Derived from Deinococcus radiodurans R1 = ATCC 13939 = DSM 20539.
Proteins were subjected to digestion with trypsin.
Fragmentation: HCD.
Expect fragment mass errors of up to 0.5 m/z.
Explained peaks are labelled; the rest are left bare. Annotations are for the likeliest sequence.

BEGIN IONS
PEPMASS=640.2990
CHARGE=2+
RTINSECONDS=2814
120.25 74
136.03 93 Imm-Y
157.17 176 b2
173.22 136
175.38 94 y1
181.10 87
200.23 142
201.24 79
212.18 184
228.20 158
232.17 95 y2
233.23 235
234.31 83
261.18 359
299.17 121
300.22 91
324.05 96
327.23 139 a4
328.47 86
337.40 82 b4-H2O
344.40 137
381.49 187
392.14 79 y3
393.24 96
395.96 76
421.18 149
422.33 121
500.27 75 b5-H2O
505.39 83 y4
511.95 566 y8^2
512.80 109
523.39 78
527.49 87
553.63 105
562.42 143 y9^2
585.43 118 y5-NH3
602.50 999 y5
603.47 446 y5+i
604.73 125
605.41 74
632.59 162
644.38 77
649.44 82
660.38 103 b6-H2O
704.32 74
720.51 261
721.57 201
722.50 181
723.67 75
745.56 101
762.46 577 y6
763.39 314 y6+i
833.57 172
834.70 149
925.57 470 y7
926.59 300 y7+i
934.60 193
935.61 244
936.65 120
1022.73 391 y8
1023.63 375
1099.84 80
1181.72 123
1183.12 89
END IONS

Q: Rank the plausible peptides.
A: VGTPYC(cam)PIC(cam)GR (prob. 99%)

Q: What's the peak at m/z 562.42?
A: Peak m/z 562.42 -> y9^2: the last 9 residues (TPYCPICGR), charge 2+.

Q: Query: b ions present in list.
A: b2.

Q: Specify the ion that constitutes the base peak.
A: m/z 602.50 is assigned as y5, that is, the last 5 residues (PICGR), charge 1+.